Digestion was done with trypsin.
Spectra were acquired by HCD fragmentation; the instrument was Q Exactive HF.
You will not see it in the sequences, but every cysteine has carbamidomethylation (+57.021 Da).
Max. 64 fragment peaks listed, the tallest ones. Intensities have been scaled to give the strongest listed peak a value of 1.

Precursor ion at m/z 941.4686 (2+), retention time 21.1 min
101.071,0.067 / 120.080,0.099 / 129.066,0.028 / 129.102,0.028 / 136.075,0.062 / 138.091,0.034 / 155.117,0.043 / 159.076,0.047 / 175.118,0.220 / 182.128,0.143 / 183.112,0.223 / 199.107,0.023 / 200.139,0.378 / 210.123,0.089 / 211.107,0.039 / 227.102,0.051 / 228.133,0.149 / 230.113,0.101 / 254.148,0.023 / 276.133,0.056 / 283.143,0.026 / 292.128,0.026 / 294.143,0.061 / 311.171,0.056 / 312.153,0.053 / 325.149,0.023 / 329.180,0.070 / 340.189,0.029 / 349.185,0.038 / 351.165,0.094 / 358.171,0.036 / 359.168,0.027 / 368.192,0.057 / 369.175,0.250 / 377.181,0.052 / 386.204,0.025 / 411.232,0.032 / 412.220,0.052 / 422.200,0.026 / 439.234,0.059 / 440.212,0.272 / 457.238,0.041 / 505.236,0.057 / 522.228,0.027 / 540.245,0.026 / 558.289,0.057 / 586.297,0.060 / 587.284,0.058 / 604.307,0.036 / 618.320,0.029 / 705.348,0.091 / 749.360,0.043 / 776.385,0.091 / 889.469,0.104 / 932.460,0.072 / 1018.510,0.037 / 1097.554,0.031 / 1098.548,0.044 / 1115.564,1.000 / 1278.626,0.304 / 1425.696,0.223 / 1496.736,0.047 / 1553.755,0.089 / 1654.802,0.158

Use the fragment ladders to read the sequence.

The neutral mass is 1880.923 Da for the 2+ precursor at m/z 941.4686.

y ladder, starting at 19.018 for water plus a proton, read from the C-terminus:
y1 175.118: +156.100 = R
y ion 505.236: +330.118 = an unresolved gap
y ion 618.320: +113.084 = L/I
y ion 705.348: +87.028 = S
y ion 776.385: +71.037 = A
y ion 889.469: +113.084 = L/I
y ion 1018.510: +129.041 = E
y ion 1115.564: +97.054 = P
y ion 1278.626: +163.062 = Y
y ion 1425.696: +147.070 = F
y ion 1496.736: +71.040 = A
y ion 1553.755: +57.019 = G
y ion 1654.802: +101.047 = T
Remaining mass between the last y ion and MH+: 227.13 = tentatively A + R, or L/I + N, or Q + V, order unknown

Starting from a proton (1.007), the b series reads from the N-terminus:
b2 228.133: +227.126 = tentatively A + R, or L/I + N, or Q + V, order unknown
b3 329.180: +101.047 = T
b4 386.204: +57.024 = G
b5 457.238: +71.034 = A
b6 604.307: +147.069 = F

From these steps alone: {227.126}TGAFYPELASL{330.118}R. Mass does not tell L from I, so L stands for either.

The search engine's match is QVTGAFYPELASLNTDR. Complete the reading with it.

QV weighs 227.127, for the gap of 227.126.
NTD weighs 330.118, for the gap of 330.118.
Total: 1880.927 Da calculated, 1880.923 Da from the precursor.

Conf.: very strong
Peak assignments: 175.118 is y1 +R, 505.236 is y4 +NTD, 618.320 is y5 +L, 705.348 is y6 +S, 776.385 is y7 +A, 889.469 is y8 +L, 1018.510 is y9 +E, 1115.564 is y10 +P, 558.289 is y10 2+, 1278.626 is y11 +Y, 1425.696 is y12 +F, 1496.736 is y13 +A, 1553.755 is y14 +G, 1654.802 is y15 +T, 228.133 is b2 +QV, 329.180 is b3 +T, 386.204 is b4 +G, 457.238 is b5 +A, 604.307 is b6 +F, 1097.554 is y10-H2O, 1098.548 is y10-NH3, 210.123 is b2-H2O, 211.107 is b2-NH3, 311.171 is b3-H2O, 312.153 is b3-NH3, 368.192 is b4-H2O, 369.175 is b4-NH3, 440.212 is b5-NH3, 586.297 is b6-H2O, 587.284 is b6-NH3, 749.360 is b7-H2O, 101.071 is a1, 200.139 is a2, 932.460 is precursor-H2O 2+, 129.066 is GA internal, 159.076 is TG internal, 199.107 is PE-CO internal, 227.102 is PE internal, 230.113 is TGA internal, 276.133 is GAF internal, 377.181 is TGAF internal, 120.080 is F immonium, 136.075 is Y immonium